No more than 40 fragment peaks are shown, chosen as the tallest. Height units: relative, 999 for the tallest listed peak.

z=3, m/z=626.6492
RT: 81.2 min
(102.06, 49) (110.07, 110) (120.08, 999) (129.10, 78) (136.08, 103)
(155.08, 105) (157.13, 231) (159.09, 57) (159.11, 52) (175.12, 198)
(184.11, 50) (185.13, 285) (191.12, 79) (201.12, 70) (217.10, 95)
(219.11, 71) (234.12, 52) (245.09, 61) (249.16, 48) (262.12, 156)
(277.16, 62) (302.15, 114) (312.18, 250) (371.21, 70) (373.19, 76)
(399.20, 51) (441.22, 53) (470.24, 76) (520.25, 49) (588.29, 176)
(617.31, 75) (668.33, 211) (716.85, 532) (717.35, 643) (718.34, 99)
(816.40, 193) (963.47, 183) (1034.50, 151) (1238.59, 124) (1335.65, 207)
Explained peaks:
y1 +R: 175.12
y2 +H: 312.18
y3 +E: 441.22
y4 +F: 588.29
y6 +VE: 816.40
y7 +F: 963.47
y8 +A: 1034.50
y10 +GF: 1238.59
y11 +P: 1335.65
y11^2+: 668.33
y12^2+ +P: 716.85
b2 +IA: 185.13
a2: 157.13
internal-PG: 155.08
internal-AF-CO: 191.12
internal-AF: 219.11
internal-FN-CO: 234.12
internal-FN: 262.12
internal-PGF: 302.15
internal-PGFA: 373.19
internal-PPGF: 399.20
internal-PPGFA: 470.24
internal-PGFAF: 520.25
internal-PPGFAF: 617.31
Imm-E: 102.06
Imm-H: 110.07
Imm-F: 120.08
y12^2+ M+1: 717.35
Putative IDs:
- IAFNPPGFAFVEFEHR (confidence 0.99)
Formula: C91H124N22O22 | Monoisotopic mass: 1876.9261 Da | Cleavages seen: 11 of 15 | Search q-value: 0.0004 | Protein match: RNA-binding protein Rsf1 (Rsf1, Q24491) | Protein positions: 38-53 | Organism: Drosophila melanogaster | Peptide ends: one end was not made by the enzyme

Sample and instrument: Species of origin: Drosophila melanogaster. Proteins were proteolysed with trypsin. Instrument = Q Exactive; fragmentation = HCD.